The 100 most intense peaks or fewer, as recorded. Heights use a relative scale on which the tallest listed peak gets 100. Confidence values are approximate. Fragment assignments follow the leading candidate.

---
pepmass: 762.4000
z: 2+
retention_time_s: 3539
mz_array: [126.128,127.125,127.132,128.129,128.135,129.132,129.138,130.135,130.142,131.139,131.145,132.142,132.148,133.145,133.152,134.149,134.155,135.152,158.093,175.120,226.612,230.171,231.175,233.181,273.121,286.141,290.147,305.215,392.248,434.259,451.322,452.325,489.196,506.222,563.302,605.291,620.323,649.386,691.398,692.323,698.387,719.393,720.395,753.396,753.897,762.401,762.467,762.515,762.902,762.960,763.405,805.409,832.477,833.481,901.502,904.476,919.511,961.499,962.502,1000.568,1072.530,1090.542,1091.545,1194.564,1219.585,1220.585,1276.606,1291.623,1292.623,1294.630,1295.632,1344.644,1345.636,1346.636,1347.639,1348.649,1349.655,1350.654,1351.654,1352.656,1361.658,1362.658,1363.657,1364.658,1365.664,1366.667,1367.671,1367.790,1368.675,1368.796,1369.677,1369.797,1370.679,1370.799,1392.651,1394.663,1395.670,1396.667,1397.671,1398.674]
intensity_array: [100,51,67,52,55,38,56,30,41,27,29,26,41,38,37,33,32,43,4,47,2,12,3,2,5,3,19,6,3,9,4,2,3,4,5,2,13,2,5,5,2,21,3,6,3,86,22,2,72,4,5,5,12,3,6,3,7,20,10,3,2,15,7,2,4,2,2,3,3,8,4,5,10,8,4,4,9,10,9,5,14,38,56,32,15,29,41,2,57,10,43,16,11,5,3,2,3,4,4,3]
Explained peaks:
  175.120 y1
  290.147 y2
  506.222 y4
  605.291 y5
  692.323 y6
  805.409 y7
  904.476 y8
  961.499 y9
  1090.542 y10
  434.259 b1
  563.302 b2
  620.323 b3
  719.393 b4
  832.477 b5
  919.511 b6
  158.093 y1-NH3
  273.121 y2-NH3
  489.196 y4-NH3
  1072.530 y10-H2O
  901.502 b6-H2O
  1000.568 b7-H2O
  691.398 a4
  753.396 p-H2O(2+)
  762.401 p(2+)
  286.141 internal EGV
  305.215 intact tag
  126.128 tag reporter
  127.125 tag reporter
  127.132 tag reporter
  128.129 tag reporter
  128.135 tag reporter
  129.132 tag reporter
  129.138 tag reporter
  130.135 tag reporter
  130.142 tag reporter
  131.139 tag reporter
  131.145 tag reporter
  132.142 tag reporter
  132.148 tag reporter
  133.145 tag reporter
  133.152 tag reporter
  134.149 tag reporter
  134.155 tag reporter
  135.152 tag reporter
  720.395 b4+i
  753.897 p-H2O(2+)+i
  762.902 p(2+)+i
  763.405 p(2+)+2i
  833.481 b5+i
  962.502 y9+i
  1091.545 y10+i
Candidate sequences:
1) (tmtpro)-EEGVISVSEDR (confidence 99%)
Modified residues: a TMTpro tag on the N-terminus
Calculated monoisotopic mass: 1522.7800 Da
Intensity explained: 69%
Cleavages seen: 9 of 10
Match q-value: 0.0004
Organism: Mus musculus
Observed mass: 1522.785 Da

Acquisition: Taxon: Mus musculus. Sample conditions: run type: fraction series; material: cerebellum; fraction: 20. The enzyme used for digestion was trypsin. Peptides were fragmented with HCD and the spectra were recorded on Orbitrap Exploris 480.